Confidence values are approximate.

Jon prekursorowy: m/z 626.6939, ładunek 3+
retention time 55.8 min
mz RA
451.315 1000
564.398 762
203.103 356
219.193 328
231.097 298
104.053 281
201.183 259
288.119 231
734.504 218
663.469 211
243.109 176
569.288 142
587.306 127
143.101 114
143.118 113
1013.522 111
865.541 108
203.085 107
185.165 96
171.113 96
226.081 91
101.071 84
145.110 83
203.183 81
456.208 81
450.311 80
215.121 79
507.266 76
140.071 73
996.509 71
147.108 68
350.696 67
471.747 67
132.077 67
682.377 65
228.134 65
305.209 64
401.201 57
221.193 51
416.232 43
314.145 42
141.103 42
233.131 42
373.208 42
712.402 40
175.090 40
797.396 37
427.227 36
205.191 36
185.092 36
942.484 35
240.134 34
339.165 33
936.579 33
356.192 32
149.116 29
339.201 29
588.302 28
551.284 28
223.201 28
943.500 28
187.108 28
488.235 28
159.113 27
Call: TEGLSVLNQAMAVIK[iTRAQ8plex], 0.99
Formula: C75[13C]7H144N21[15N]O25S; Backbone bonds with an ion: 11 of 14; Species: Ctenopharyngodon idella; Neutral mass: 1877.060 Da; Stretches of unproven order: T1-E2, L7-Q9
Fragment annotation:
| m/z | ion |
|---|---|
| 101.071 | imm(Q) |
| 104.053 | imm(M) |
| 143.118 | internal-GL-CO |
| 159.113 | internal-SV-CO |
| 171.113 | internal-GL |
| 175.090 | internal-AM-CO |
| 187.108 | internal-SV |
| 203.085 | internal-AM |
| 203.103 | a2 |
| 228.134 | internal-LN |
| 231.097 | b2 |
| 243.109 | internal-NQ |
| 288.119 | b3 |
| 305.209 | whole tag |
| 314.145 | internal-NQA |
| 356.192 | internal-LNQ |
| 373.208 | a4 |
| 401.201 | b4 |
| 427.227 | internal-LNQA |
| 451.315 | y1 |
| 488.235 | b5 |
| 564.398 | y2 |
| 569.288 | b6-H2O |
| 587.306 | b6 |
| 663.469 | y3 |
| 682.377 | b7-H2O |
| 734.504 | y4 |
| 797.396 | b8-NH3 |
| 865.541 | y5 |
| 936.579 | y6 |
| 942.484 | b9 |
| 996.509 | b10-NH3 |
| 1013.522 | b10 |

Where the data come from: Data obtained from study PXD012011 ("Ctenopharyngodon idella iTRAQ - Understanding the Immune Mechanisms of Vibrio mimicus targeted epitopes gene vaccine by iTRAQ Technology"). The sample was obtained from Ctenopharyngodon idella. The peptides result from digestion with trypsin. Note that the instrument was Q Exactive.